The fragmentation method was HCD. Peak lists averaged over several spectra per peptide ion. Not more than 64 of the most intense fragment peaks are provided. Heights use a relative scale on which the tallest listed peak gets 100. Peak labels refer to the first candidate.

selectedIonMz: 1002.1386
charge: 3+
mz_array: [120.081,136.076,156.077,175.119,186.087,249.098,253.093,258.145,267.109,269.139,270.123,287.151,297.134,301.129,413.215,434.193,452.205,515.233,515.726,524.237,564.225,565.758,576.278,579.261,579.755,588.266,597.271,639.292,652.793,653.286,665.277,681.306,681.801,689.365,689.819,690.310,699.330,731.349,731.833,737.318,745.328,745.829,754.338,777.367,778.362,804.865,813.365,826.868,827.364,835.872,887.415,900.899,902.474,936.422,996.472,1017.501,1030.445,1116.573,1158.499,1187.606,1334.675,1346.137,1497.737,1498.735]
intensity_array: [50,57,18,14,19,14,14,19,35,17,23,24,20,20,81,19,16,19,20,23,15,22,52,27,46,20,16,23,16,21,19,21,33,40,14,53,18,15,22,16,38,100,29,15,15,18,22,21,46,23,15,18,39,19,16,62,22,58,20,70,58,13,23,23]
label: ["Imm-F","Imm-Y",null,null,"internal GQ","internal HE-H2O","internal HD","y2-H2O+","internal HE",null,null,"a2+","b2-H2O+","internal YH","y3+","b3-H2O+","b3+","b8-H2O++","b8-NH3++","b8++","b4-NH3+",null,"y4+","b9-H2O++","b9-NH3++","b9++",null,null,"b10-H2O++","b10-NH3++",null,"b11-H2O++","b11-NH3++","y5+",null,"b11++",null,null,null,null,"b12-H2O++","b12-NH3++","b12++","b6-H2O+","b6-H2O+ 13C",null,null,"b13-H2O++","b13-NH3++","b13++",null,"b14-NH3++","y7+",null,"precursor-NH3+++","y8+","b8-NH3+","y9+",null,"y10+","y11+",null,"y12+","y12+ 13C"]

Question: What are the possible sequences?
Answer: QWHETLHDQFGQYFAVDNVLYHEK
Confidence: very strong

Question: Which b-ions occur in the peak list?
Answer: b3, b8, b9, b11, b12 and b13.

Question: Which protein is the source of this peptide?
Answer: Polyamine aminopropyltransferase (speE, P09158), residues 6 to 29.